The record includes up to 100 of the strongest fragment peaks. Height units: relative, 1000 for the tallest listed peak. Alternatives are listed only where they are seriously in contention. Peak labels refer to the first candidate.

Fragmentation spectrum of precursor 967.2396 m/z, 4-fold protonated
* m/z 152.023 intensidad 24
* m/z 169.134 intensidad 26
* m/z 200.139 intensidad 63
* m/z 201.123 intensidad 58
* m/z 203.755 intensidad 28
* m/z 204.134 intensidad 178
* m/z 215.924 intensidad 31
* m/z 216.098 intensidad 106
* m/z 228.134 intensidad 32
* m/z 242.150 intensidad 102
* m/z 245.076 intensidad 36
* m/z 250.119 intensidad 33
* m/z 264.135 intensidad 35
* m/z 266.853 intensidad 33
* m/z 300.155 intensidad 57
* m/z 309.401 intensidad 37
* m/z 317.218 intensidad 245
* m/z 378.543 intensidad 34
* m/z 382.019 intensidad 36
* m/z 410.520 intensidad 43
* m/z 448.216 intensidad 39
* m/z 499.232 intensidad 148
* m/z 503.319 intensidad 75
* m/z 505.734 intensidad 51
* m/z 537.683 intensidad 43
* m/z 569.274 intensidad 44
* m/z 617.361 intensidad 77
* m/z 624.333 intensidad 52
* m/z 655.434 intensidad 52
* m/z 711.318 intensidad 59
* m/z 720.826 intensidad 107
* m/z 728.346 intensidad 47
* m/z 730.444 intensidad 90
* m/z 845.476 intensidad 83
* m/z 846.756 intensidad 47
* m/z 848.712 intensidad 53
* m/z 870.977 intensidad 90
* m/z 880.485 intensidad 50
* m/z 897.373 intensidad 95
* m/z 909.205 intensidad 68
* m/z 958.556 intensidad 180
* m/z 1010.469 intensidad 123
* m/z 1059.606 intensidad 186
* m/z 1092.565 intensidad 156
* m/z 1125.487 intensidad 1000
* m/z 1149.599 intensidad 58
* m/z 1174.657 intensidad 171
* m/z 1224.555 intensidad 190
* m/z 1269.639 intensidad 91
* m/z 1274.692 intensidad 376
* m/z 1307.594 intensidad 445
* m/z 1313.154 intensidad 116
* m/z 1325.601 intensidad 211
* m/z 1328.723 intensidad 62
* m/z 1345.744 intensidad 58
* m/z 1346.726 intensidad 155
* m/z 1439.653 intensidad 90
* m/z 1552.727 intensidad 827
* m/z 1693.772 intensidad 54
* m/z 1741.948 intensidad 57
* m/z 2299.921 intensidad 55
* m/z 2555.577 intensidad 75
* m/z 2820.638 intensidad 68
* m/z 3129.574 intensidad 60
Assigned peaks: internal-NI-CO (200.14), internal-VT (201.12), y2 (204.13), internal-TN (216.10), internal-NI (228.13), internal-LQ (242.15), internal-DE (245.08), b4++ (250.12), internal-ADL (300.16), y3 (317.22), b4 (499.23), y5 (503.32), b9++ (505.73), y6 (617.36), b6 (711.32), y7 (730.44), y8 (845.48), y17-NH3++ (870.98), b8 (897.37), y9 (958.56), y10 (1059.61), b10 (1125.49), b11 (1224.56), y12 (1274.69), b12-H2O (1307.59), b12 (1325.60), b13 (1439.65), b14 (1552.73)
Suggested sequence: M[Oxidation]IHTPDADLDVTNILQADEPTTLATNTLDLNSVLGK
Estimated confidence: 95%
Not ruled out: none
Modified residues: oxidation on M1
Theoretical neutral mass: 3864.9303 Da
Precursor mass error: -0.3 ppm
Matched intensity: 69%
Bond coverage: 18 of 35
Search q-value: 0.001
Source protein: Aminoacyl tRNA synthase complex-interacting multifunctional protein 2 (Aimp2, Q8R010)
Species: Mus musculus
Observed mass: 3864.929 Da
Order not fixed by the main ion series: M1-T4, P5-D6, A7-D8, L15-A24, T25-N26, S32-V33, G35-K36

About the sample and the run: Source organism: Mus musculus. Sample conditions: material: RNA pull-down eluate from differentiated neuronal cell lysate; extract: desthiobiotinylated RNA affinity purification. Protein cleavage by trypsin. The measurements were made on Q Exactive HF. Where isotope peaks gave a fragment's charge, it was converted to its singly charged m/z.